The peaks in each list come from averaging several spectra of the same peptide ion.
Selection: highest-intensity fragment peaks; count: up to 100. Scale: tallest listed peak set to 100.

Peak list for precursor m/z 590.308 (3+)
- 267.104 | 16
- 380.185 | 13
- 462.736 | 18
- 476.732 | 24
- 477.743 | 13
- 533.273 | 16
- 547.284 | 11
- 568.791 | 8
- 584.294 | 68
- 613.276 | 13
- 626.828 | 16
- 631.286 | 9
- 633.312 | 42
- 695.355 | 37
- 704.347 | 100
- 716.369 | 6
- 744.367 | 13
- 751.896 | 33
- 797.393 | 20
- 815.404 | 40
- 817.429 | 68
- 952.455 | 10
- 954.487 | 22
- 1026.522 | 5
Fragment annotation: y5 at 633.312, y6 +A at 704.347, y7 +L at 817.429, y8 +H at 954.487, y8^2 at 477.743, y11^2 +NLA at 626.828, y12^2 +H at 695.355, y13^2 +L at 751.896, y14^3 +H at 547.284, b2 +EH at 267.104, b3 +L at 380.185, b5 +HN at 631.286, b6 +L at 744.367, b7 +A at 815.404, b8 +H at 952.455, b8^2 at 476.732, b9^2 +L at 533.273, b10^2 +A at 568.791, b5-H2O at 613.276, b7-H2O at 797.393, a6 at 716.369, p-H2O^3 at 584.294
Best match: EHLHNLAHLATEVER, confident
Modified residues: none
Formula: C76H121N25O24
Explained intensity: 96%
Bonds covered: 10 of 14
Residues the ladder does not order: T11-R15

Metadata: Sample source (organism): Zea mays. Fragmented by CID.